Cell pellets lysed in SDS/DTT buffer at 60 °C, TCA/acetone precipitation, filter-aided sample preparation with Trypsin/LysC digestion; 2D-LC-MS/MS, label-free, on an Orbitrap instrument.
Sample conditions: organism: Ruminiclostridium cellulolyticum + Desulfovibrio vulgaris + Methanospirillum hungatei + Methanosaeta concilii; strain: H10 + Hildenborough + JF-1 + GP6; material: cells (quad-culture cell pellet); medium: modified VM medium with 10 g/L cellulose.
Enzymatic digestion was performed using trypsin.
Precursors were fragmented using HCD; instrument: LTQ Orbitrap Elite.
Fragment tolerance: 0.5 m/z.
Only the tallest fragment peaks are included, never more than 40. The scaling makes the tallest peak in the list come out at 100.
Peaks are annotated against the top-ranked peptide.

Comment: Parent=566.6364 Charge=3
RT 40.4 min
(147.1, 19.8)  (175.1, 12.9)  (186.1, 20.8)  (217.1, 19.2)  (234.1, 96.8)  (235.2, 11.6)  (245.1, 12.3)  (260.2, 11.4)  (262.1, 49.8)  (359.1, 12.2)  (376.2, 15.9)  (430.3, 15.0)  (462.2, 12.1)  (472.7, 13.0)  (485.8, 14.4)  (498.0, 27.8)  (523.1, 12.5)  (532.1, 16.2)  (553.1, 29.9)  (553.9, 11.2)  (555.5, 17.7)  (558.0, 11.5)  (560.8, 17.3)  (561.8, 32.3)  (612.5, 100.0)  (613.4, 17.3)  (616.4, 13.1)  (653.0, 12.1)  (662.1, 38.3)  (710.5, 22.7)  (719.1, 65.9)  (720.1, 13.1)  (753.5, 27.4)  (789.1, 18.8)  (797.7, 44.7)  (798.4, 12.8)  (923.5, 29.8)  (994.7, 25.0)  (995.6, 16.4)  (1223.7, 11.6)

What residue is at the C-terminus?
The residue is lysine (K).

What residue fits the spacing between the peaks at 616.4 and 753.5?
A residue mass of 137.1, that of histidine (H), matches the observed gap of 137.1.

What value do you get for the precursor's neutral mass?
Multiplying (m/z − 1.00728) by 3 gives a neutral mass of 1696.887 Da.

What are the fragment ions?
147.1: y1
260.2: y2
430.3: y4
616.4: y6
753.5: y7
923.5: y9
462.2: y9++
994.7: y10
498.0: y10++
561.8: y11++
1223.7: y12
612.5: y12++
662.1: y13++
719.1: y14++
262.1: b2
376.2: b3
653.0: y13-H2O++
245.1: b2-NH3
359.1: b3-NH3
234.1: a2
560.8: parent-H2O+++
995.6: y10 iso1

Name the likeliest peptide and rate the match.
NFNVTQAGIHADGLLK (0.99)